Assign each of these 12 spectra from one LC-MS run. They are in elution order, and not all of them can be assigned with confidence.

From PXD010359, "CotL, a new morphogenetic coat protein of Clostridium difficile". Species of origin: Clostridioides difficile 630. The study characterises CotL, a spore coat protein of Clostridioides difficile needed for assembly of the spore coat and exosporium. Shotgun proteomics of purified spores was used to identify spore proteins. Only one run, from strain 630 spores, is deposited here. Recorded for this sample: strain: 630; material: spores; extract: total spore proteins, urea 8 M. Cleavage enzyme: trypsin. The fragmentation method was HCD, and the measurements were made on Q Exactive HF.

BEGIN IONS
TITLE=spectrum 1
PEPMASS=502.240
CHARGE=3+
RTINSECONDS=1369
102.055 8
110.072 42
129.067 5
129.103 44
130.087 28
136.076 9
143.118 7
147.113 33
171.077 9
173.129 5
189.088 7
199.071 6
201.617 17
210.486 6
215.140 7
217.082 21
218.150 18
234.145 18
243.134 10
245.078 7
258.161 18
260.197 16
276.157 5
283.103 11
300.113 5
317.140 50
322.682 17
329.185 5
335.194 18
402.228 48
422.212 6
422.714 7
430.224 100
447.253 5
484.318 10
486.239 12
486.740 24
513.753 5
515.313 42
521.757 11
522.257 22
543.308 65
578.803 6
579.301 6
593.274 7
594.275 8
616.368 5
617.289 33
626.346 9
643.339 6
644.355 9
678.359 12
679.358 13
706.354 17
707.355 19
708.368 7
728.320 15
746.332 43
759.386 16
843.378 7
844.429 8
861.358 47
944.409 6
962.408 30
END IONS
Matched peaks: 102.055 is immonium E, 129.103 is y(1)-H2O, 130.087 is y(1)-NH3, 147.113 is y(1), 171.077 is int(TS-H2O), 189.088 is int(TS), 199.071 is int(TD-H2O), 215.140 is int(IT), 217.082 is int(TD), 234.145 is y(2), 245.078 is int(DE), 283.103 is int(N[-17.0265]GQ), 300.113 is b(2)-NH3, 317.140 is b(2), 322.682 is b(5)^2+, 335.194 is y(3), 402.228 is a(3), 430.224 is b(3), 515.313 is a(4), 543.308 is b(4), 617.289 is y(6), 626.346 is b(5)-H2O, 644.355 is b(5), 728.320 is y(7)-H2O, 746.332 is y(7), 759.386 is b(6), 861.358 is y(8), 962.408 is y(9)
Match: RC[+57.0215]LITDEN[-17.0265]GQTSK (medium, 65%) / RC[+57.0215]LITDENGQ[-17.0265]TSK (very low, 10%)
The peaks do not settle the modification site.
Observed mass: 1503.698 Da

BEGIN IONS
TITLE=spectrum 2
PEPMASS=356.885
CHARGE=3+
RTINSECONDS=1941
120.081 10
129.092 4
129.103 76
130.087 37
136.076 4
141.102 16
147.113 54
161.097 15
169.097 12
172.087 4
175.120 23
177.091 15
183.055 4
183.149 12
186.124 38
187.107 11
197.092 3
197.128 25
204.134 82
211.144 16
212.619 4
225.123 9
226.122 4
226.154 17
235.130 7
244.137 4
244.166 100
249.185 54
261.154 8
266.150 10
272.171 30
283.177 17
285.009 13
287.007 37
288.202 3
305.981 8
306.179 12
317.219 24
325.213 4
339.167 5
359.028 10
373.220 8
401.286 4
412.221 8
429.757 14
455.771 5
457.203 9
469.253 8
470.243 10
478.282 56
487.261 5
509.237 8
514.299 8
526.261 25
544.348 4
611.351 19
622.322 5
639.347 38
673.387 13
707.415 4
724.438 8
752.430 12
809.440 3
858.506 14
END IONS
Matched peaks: 129.103 is y(1)-H2O, 130.087 is y(1)-NH3, 147.113 is y(1), 183.149 is a(2), 186.124 is y(2)-H2O, 187.107 is y(2)-NH3, 204.134 is y(2), 211.144 is b(2), 317.219 is y(3), 412.221 is int(PK[+57.0215]E), 429.757 is y(7)^2+, 478.282 is y(8)^2+, 526.261 is int(PK[+57.0215]EN), 544.348 is y(5), 611.351 is a(5), 622.322 is b(5)-NH3, 639.347 is b(5), 673.387 is y(6), 724.438 is a(6), 752.430 is b(6), 858.506 is y(7)
Match: IPK[+57.0215]ENLLGK (medium, 75%)
Observed mass: 1067.633 Da

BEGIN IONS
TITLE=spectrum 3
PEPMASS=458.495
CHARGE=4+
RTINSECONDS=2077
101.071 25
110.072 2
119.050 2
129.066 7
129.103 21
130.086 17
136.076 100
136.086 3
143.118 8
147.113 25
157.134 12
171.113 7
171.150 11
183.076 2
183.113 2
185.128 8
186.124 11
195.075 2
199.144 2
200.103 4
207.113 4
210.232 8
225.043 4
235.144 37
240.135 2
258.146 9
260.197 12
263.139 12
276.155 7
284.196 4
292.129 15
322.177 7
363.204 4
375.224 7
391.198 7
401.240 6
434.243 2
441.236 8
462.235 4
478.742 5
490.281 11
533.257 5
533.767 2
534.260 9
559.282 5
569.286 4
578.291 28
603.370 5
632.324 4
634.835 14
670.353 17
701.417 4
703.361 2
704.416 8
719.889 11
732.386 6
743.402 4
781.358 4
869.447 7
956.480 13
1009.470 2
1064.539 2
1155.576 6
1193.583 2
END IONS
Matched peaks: 101.071 is a(2), 110.072 is immonium H, 129.066 is b(2), 129.103 is y(1)-H2O, 130.086 is y(1)-NH3, 136.076 is immonium Y, 143.118 is int(VA-CO), 147.113 is y(1), 157.134 is int(AI-CO), 171.113 is int(VA), 171.150 is int(VV-CO), 185.128 is int(AI), 199.144 is int(VV), 200.103 is int(AQ), 235.144 is int(YV-CO), 258.146 is y(2)-H2O, 263.139 is int(YV), 276.155 is y(2), 284.196 is int(VAI), 292.129 is b(3), 363.204 is a(4), 375.224 is y(3), 391.198 is b(4), 478.742 is y(8)^2+, 533.767 is y(9)-H2O^2+, 534.260 is y(9)-NH3^2+, 569.286 is y(10)-H2O^2+, 578.291 is y(10)^2+, 634.835 is y(11)^2+, 670.353 is b(13)^2+, 719.889 is y(13)^2+, 732.386 is y(6), 869.447 is y(7), 956.480 is y(8), 1155.576 is y(10)
Match: GAYVVAIAQSHNKDVEK picked at isotope +2 (high, 99%)
From protein: Glutamine--fructose-6-phosphate aminotransferase [isomerizing] (glmS, Q18CK9)
Observed mass: 1829.951 Da (M+2 peak)

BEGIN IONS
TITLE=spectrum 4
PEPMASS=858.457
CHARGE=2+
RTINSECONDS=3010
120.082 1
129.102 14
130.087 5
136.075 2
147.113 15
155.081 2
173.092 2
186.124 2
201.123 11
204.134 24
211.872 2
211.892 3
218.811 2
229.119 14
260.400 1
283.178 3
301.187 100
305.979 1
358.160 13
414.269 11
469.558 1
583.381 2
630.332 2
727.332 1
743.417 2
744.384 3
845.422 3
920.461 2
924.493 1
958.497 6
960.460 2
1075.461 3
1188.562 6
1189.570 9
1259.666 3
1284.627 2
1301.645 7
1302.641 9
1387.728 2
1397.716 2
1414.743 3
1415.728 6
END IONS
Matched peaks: 129.102 is y(1)-H2O, 130.087 is y(1)-NH3, 147.113 is y(1), 155.081 is int(PG), 186.124 is y(2)-H2O, 201.123 is a(2), 204.134 is y(2), 229.119 is b(2), 283.178 is y(3)-H2O, 301.187 is y(3), 358.160 is b(3), 414.269 is y(4), 960.460 is b(8), 1075.461 is b(9), 1188.562 is b(10), 1189.570 is b(10) isotope, 1284.627 is b(11)-NH3, 1301.645 is b(11), 1302.641 is b(11) isotope, 1397.716 is b(12)-NH3, 1414.743 is b(12)
Match: VEEVTNC[+57.0215]KDLIIPGK picked at isotope +1 (high, 99%)
From protein: Bifunctional carbon monoxide dehydrogenase/acetyl-CoA synthase, delta subunit (CD630_07260, Q189S0)
Observed mass: 1714.899 Da (M+1 peak)

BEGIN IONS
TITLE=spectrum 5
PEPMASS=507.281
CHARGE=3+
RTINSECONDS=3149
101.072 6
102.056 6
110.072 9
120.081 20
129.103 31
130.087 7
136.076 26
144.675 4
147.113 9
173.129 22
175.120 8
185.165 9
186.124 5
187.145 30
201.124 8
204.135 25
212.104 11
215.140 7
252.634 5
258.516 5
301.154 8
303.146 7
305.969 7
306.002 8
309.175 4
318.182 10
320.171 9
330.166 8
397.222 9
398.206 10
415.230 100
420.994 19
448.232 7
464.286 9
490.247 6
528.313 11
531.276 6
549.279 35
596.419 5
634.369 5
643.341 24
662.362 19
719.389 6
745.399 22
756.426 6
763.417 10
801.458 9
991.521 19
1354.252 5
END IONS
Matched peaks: 101.072 is immonium Q, 129.103 is y(1)-H2O, 130.087 is y(1)-NH3, 136.076 is immonium Y, 147.113 is y(1), 186.124 is y(2)-H2O, 187.145 is int(TI-CO), 204.135 is y(2), 212.104 is int(PN), 215.140 is int(TI), 301.154 is y(3)-NH3, 303.146 is b(2)-NH3, 318.182 is y(3), 320.171 is b(2), 330.166 is int(TLD), 397.222 is y(4)-H2O, 398.206 is y(4)-NH3, 415.230 is y(4), 448.232 is b(3), 528.313 is y(5), 549.279 is b(4), 634.369 is a(5), 643.341 is y(6), 662.362 is b(5), 745.399 is b(6)-H2O, 756.426 is y(7), 763.417 is b(6), 991.521 is b(8)
Match: YRQTITLDIPNGK picked at isotope +1 (high, 99%)
From protein: Cell surface protein cwp66 (cwp66, Q183M7)
Observed mass: 1518.821 Da (M+1 peak)

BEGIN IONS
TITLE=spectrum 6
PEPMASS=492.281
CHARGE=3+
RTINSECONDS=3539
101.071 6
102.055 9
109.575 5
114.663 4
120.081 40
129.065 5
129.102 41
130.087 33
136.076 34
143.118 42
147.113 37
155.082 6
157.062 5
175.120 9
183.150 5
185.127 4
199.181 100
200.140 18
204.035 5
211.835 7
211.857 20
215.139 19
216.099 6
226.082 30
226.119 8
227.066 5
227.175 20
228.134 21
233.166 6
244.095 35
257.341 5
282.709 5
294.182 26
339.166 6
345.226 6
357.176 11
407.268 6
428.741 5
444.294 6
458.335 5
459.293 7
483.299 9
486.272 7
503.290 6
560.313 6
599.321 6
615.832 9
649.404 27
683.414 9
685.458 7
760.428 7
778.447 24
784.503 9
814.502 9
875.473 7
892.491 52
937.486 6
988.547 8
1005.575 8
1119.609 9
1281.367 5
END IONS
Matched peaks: 102.055 is immonium E, 120.081 is immonium F, 129.102 is y(1)-H2O, 130.087 is y(1)-NH3, 147.113 is y(1), 199.181 is a(2), 200.140 is int(NL-CO), 216.099 is int(EN-CO), 226.082 is int(EN-H2O), 227.175 is b(2), 228.134 is int(NL), 244.095 is int(EN), 294.182 is y(2), 339.166 is int(LEN-H2O), 357.176 is int(LEN), 407.268 is y(3), 486.272 is parent-H2O^3+, 503.290 is y(8)^2+, 560.313 is y(9)^2+, 615.832 is y(10)-H2O^2+, 649.404 is y(5), 778.447 is y(6), 892.491 is y(7), 988.547 is y(8)-NH3, 1005.575 is y(8), 1119.609 is y(9)
Match: LLENLNEGK[+57.0215]IFK (medium, 75%)
Observed mass: 1473.821 Da

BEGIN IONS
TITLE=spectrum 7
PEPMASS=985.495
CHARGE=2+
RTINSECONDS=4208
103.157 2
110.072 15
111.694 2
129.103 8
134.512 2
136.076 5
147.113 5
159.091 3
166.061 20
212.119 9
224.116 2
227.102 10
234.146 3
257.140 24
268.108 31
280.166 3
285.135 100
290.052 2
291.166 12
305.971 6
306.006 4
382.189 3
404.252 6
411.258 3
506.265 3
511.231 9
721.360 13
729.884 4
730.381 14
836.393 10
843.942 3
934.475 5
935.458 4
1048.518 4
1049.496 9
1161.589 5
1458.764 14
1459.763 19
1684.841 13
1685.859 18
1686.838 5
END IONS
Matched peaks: 110.072 is immonium H, 129.103 is y(1)-H2O, 147.113 is y(1), 227.102 is int(PE), 234.146 is y(2), 257.140 is a(2), 285.135 is b(2), 291.166 is y(3), 382.189 is b(3), 404.252 is y(4), 411.258 is int(PSII), 511.231 is b(4), 721.360 is y(7), 729.884 is y(14)^2+, 730.381 is y(14)^2+ isotope, 934.475 is y(9), 1048.518 is y(10), 1161.589 is y(11), 1458.764 is y(14), 1459.763 is y(14) isotope, 1684.841 is y(16)
Match: FHPEPSIINVNGMEIGSK picked at isotope +1 (medium, 75%) / FHPEPSIINVN[+0.9840]GMEIGSK (very low, 25%)
The 1 Da shift has two readings: isotope or deamidation.
From protein: 3-deoxy-D-arabino-heptulosonate 7-phosphate synthase (aroF1, Q187E1)
Observed mass: 1968.975 Da (M+1 peak)

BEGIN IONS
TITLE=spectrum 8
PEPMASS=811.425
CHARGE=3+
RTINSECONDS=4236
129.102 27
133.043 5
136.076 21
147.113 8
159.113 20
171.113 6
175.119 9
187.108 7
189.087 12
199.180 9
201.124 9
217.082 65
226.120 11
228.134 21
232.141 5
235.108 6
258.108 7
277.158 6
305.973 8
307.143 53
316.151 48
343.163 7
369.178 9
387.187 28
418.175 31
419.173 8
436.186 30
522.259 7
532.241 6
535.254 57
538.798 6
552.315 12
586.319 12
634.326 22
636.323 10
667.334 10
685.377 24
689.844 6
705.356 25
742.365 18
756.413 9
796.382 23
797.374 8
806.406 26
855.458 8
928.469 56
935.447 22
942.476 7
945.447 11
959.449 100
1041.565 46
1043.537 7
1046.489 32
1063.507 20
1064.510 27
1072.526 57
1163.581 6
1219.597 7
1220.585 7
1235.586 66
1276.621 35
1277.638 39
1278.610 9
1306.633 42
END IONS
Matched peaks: 129.102 is y(1)-H2O, 133.043 is immonium C(cam), 147.113 is y(1), 159.113 is a(2), 171.113 is int(VA), 187.108 is b(2), 226.120 is b(3)-H2O, 228.134 is int(VQ), 258.108 is int(QE), 307.143 is y(2), 343.163 is int(VAGD), 418.175 is y(3)-H2O, 436.186 is y(3), 535.254 is y(4), 586.319 is b(6), 634.326 is y(5), 705.356 is y(6), 806.406 is y(7), 928.469 is b(10), 935.447 is y(8), 1041.565 is b(11), 1046.489 is y(9)-NH3, 1063.507 is y(9), 1064.510 is y(9) isotope, 1219.597 is y(11), 1276.621 is y(12)
Match: SVGDKVVAGDIIGGVQETAVVEC[+57.0215]K picked at isotope +2 (high, 99%)
From protein: V-type ATP synthase alpha chain (atpA, Q184E7)
Observed mass: 2431.253 Da (M+2 peak)

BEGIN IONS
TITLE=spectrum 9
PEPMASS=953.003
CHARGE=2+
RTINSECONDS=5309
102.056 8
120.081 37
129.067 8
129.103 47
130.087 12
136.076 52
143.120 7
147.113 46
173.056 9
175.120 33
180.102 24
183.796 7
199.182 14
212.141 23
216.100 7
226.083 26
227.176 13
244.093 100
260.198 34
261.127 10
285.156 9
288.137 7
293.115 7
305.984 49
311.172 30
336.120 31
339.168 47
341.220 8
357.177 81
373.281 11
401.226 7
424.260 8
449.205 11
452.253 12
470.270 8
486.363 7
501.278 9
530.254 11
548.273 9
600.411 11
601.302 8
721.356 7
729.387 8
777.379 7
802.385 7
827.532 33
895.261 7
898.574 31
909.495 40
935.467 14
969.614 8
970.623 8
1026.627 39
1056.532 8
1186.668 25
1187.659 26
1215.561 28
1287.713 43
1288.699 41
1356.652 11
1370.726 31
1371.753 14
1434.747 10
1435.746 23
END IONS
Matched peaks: 102.056 is a(1), 129.067 is int(GA), 129.103 is y(1)-H2O, 130.087 is y(1)-NH3, 147.113 is y(1), 199.182 is int(LI-CO), 216.100 is a(2), 226.083 is b(2)-H2O, 227.176 is int(LI), 244.093 is b(2), 260.198 is y(2), 261.127 is int(IM[+15.9949]), 285.156 is int(GLN), 339.168 is b(3)-H2O, 341.220 is int(NLI), 357.177 is b(3), 373.281 is y(3), 452.253 is b(4)-H2O, 470.270 is b(4), 486.363 is y(4), 600.411 is y(5), 827.532 is y(8), 898.574 is y(9), 969.614 is y(10), 970.623 is y(10) isotope, 1026.627 is y(11), 1186.668 is y(12), 1287.713 is y(13), 1434.747 is y(14), 1435.746 is y(14) isotope
Match: ENLIM[+15.9949]TC[+57.0215]GAAGGLNIILK picked at isotope +1 (high, 99%)
From protein: Aminotransferase (CD630_28280, Q183R4)
Observed mass: 1903.991 Da (M+1 peak)

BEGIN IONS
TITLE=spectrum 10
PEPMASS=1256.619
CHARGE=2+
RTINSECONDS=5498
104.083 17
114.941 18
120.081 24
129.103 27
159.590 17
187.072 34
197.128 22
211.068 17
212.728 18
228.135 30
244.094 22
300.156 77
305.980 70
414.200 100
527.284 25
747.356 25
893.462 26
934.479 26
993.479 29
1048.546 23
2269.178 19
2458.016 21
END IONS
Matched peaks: 120.081 is immonium F, 129.103 is y(1)-H2O, 187.072 is b(2), 228.135 is int(LN), 244.094 is int(EN), 300.156 is b(3), 414.200 is b(4), 527.284 is b(5), 893.462 is y(8)
Match: DALNIPALTGM[+15.9949]YVENPGADMFKK picked at isotope +1 (low, 55%)
Observed mass: 2511.223 Da (M+1 peak)

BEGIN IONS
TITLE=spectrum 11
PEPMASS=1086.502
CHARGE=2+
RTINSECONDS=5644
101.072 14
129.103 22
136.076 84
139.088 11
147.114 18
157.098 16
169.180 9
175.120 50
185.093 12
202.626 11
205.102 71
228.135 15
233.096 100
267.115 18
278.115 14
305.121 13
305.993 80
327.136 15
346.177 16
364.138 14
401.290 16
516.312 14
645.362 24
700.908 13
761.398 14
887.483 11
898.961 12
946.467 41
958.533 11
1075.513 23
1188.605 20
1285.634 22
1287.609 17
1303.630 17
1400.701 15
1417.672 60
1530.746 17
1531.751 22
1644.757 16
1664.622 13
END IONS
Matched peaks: 136.076 is immonium Y, 175.120 is y(1), 205.102 is a(2), 228.135 is int(NI), 233.096 is b(2), 278.115 is int(YN), 364.138 is b(3), 401.290 is y(3), 516.312 is y(4), 645.362 is y(5), 946.467 is y(7), 1075.513 is y(8), 1188.605 is y(9), 1285.634 is y(10)-H2O, 1303.630 is y(10), 1417.672 is y(11), 1530.746 is y(12), 1531.751 is y(12) isotope
Match: TMMYNINDLEWDEDILR picked at isotope +1 (fairly high, 90%)
From protein: Glycerol kinase (glpK2, Q18BQ0)
Observed mass: 2170.989 Da (M+1 peak)

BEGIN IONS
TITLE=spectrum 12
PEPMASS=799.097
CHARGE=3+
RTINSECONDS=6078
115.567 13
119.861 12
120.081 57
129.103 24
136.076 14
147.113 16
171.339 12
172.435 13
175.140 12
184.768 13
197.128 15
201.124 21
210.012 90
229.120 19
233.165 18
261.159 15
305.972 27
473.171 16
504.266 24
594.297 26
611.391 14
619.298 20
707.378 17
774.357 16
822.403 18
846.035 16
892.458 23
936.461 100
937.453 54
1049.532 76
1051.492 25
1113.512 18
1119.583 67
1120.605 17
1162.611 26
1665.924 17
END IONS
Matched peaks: 120.081 is immonium F, 129.103 is y(1)-H2O, 147.113 is y(1), 201.124 is int(SL), 229.120 is int(DL), 233.165 is a(2), 261.159 is b(2), 594.297 is y(5), 707.378 is y(6), 822.403 is y(7), 892.458 is b(8), 936.461 is y(8), 1049.532 is y(9), 1119.583 is b(11), 1162.611 is y(10)
Match: LFMKDGSLVGAILINDLSC[+57.0215]TVK picked at isotope +1 (fairly high, 90%)
From protein: Oxidoreductase (CD630_16230, Q186H7)
Observed mass: 2394.269 Da (M+1 peak)